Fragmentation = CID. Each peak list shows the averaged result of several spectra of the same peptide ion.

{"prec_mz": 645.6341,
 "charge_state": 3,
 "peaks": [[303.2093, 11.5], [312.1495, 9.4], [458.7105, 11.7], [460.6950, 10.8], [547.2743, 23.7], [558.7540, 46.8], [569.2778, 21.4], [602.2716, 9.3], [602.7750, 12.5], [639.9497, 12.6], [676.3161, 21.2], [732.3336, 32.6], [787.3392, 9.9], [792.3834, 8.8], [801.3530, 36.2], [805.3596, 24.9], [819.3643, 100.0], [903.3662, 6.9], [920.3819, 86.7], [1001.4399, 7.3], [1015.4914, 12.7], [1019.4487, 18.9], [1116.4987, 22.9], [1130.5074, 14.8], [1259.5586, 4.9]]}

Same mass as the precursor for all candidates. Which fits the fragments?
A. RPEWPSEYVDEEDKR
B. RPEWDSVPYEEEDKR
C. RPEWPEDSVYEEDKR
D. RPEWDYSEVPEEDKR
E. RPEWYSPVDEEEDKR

E; RPEWYSPVDEEEDKR.

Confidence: 99%
Ions assigned:
303.2093	y2
312.1495	internal-PVD
458.7105	b7^2+
460.6950	y7^2+
547.2743	y4
558.7540	y9^2+
569.2778	b4
602.2716	y10^2+
602.7750	y10^2+ 13C
639.9497	precursor-17^3+
676.3161	y5
732.3336	b5
787.3392	y6-18
801.3530	b6-18
805.3596	y6
819.3643	b6
903.3662	y7-17
920.3819	y7
1001.4399	y8-18
1015.4914	b8
1019.4487	y8
1116.4987	y9
1130.5074	b9
1259.5586	b10